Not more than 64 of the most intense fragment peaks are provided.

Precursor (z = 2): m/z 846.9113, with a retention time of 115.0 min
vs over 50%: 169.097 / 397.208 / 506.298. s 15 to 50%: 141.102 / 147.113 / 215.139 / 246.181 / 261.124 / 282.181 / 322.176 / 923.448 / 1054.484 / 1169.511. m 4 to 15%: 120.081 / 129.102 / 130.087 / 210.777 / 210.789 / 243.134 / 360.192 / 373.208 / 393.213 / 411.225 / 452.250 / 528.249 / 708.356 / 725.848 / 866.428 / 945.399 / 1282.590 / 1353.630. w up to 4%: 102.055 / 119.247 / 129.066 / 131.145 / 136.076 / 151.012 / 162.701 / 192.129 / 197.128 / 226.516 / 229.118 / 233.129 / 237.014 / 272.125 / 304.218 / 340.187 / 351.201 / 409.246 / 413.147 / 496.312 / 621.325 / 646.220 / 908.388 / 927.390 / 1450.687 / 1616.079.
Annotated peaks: 147.113: y1 | 246.181: y2 | 409.246: y3 | 506.298: y4 | 621.325: y5 | 708.356: y6 | 866.428: y8 | 923.448: y9 | 1054.484: y10 | 1169.511: y11 | 1282.590: y12 | 1353.630: y13 | 1450.687: y14 | 725.848: y14 2+ | 243.134: b2 | 340.187: b3 | 411.225: b4 | 129.102: y1-H2O | 130.087: y1-NH3 | 322.176: b3-H2O | 393.213: b4-H2O | 102.055: a1 | 215.139: a2 | 141.102: internal PA-CO | 169.097: internal PA | 229.118: internal LD | 233.129: internal PY-CO | 261.124: internal PY | 282.181: internal LPA | 360.192: internal PYV | 397.208: internal PALD | 528.249: internal PALDM | 136.076: imm. Y
Candidates, best first:
  ELPALDMGGTSDPYVK: 0.99
Modifications: none | Chemical formula: C74H117N17O26S | Monoisotopic mass: 1691.8076 Da | Mass error: +0.2 ppm | Backbone bonds with an ion: 13 of 15 | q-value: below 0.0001 | Peptide ends: one end was not made by the enzyme | Stretches of unproven order: E1-L2, G9-T10

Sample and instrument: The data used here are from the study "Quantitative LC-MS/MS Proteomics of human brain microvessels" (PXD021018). Sample species: Homo sapiens. Conditions of this sample: material: brain microvessels; extract: tryptic peptides (FASP). Proteins were digested with trypsin. Acquisition details: instrument Q Exactive HF, fragmentation HCD.